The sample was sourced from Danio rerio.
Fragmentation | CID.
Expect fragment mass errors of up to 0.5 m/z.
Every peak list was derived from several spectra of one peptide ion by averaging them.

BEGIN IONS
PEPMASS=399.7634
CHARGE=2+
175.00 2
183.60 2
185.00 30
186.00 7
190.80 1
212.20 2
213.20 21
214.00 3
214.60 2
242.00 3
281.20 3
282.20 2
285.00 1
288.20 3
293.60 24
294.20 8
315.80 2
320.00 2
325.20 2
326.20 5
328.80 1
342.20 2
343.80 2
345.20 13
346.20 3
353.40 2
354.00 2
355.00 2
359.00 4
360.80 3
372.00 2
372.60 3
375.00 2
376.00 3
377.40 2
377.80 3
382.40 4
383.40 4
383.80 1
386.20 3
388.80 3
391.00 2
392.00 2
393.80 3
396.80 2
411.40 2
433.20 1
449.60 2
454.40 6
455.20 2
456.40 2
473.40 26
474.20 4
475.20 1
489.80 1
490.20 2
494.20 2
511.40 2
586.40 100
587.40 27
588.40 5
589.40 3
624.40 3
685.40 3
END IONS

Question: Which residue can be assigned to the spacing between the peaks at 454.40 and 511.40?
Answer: With a residue mass of 57.02, glycine (G) matches the gap of 57.00.

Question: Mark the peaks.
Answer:
288.20 y_2
345.20 y_3
473.40 y_4
586.40 y_5
293.60 y_5++
685.40 y_6
213.20 b_2
326.20 b_3
454.40 b_4
511.40 b_5
624.40 b_6
185.00 a_2
455.20 b_4 13C
474.20 y_4 13C
587.40 y_5 13C

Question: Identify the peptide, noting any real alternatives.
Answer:
  LVIQGIR - confident

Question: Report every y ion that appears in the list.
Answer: y2, y3, y4, y5 and y6.

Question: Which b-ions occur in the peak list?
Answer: b2, b3, b4, b5 and b6.